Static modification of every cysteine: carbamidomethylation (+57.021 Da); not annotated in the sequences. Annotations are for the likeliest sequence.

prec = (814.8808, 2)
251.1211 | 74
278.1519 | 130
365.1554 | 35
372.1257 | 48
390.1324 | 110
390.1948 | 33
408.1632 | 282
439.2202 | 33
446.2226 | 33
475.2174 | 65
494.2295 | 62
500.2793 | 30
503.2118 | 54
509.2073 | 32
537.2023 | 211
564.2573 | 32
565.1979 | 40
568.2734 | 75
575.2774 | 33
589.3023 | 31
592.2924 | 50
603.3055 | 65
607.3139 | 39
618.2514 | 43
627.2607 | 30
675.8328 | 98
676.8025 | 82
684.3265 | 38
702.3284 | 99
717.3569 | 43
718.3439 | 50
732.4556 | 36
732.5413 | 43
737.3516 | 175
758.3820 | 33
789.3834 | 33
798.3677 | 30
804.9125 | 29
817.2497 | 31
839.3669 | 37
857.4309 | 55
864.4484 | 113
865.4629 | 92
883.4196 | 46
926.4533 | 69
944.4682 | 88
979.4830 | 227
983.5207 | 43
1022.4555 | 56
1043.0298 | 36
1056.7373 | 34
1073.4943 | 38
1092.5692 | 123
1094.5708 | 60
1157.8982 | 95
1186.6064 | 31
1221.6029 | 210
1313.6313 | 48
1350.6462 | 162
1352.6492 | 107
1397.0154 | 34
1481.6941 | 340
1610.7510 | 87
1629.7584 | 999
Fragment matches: y2 (278.1519), y4 (494.2295), y5 (607.3139), y7 (864.4484), y8 (979.4830), y9 (1092.5692), y10 (1221.6029), y11 (1350.6462), y11++ (675.8328), y12 (1481.6941), b3 (408.1632), b4 (537.2023), b8 (1022.4555), b9++ (568.2734), y5-H2O (589.3023), y6-H2O (718.3439), b8-NH3++ (503.2118), a2 (251.1211), a4 (509.2073), int(MEE-H2O) (372.1257), int(MEE) (390.1324)
Match: FMEEIDKEISEMK (99%)
Monoisotopic mass: 1627.7473 Da
Backbone bonds with an ion: 9 of 12
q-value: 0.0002
Source protein: Actin-related protein 2/3 complex subunit 4 (ARPC4, P59998)
Measured neutral mass: 1627.747 Da

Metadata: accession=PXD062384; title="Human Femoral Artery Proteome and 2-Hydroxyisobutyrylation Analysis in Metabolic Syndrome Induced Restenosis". The sample originates from Homo sapiens. Proteolysis: trypsin. The experiment used timsTOF Pro as its mass spectrometer. The peak lists were processed by MaxQuant, which moves fragments of known charge to their 1+ m/z.